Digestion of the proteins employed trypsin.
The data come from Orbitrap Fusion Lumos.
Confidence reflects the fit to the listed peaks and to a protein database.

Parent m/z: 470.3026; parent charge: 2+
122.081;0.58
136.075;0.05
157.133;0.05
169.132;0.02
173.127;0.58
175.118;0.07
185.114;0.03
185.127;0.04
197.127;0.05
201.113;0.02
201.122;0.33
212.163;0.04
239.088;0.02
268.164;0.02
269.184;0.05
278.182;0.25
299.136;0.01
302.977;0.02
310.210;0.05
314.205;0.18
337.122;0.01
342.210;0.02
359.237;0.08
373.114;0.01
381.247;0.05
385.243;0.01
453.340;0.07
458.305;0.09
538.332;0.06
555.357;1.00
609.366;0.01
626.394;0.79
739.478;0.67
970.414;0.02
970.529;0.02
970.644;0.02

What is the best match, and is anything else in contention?
SLIAPVLAR
Certainty: 99%

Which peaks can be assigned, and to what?
157.13 int(IA-CO); 169.13 int(PV-CO); 173.13 a2; 175.12 y1; 185.13 int(IA); 197.13 int(PV); 201.12 b2; 268.16 int(APV); 278.18 y5^2+; 310.21 int(PVL); 314.21 b3; 342.21 y3-NH3; 359.24 y3; 381.25 int(IAPV); 385.24 b4; 458.31 y4; 538.33 y5-NH3; 555.36 y5; 609.37 y6-NH3; 626.39 y6; 739.48 y7

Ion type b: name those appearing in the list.
b2, b3 and b4.